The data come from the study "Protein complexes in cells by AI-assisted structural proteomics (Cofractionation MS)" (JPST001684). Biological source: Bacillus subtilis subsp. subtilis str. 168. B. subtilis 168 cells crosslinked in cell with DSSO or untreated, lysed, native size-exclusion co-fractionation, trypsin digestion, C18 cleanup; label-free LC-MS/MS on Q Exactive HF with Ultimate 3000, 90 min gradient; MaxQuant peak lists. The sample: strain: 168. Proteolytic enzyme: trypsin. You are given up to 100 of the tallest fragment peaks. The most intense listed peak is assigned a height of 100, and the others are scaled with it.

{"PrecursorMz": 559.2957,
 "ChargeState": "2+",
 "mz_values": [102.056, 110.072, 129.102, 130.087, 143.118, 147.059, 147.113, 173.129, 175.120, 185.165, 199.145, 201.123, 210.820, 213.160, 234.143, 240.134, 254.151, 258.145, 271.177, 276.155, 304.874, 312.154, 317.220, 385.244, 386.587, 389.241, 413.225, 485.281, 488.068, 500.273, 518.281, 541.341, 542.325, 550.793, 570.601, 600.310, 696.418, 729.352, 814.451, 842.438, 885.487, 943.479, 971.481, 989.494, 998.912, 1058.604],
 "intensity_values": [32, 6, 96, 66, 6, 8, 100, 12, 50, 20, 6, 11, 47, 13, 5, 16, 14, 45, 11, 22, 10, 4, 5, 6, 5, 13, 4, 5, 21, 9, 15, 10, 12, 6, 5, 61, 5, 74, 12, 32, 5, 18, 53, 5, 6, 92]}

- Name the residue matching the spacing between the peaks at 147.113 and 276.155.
  The residue matching the gap of 129.042 is glutamate (E), residue mass 129.043.

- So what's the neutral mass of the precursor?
  1116.577 Da, calculated as (m/z − 1.00728) × 2.

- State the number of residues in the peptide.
  9 residues.

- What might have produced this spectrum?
  RTVQDELEK, probability 99%

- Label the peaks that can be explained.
  102.056: immonium E
129.102: y1-H2O
130.087: y1-NH3
147.113: y1
173.129: int TV-CO
201.123: int TV
234.143: b4-H2O(2+)
258.145: y2-H2O
276.155: y2
389.241: y3
485.281: b4
500.273: y4-H2O
518.281: y4
600.310: b5
729.352: b6
842.438: b7
943.479: y8-H2O
971.481: b8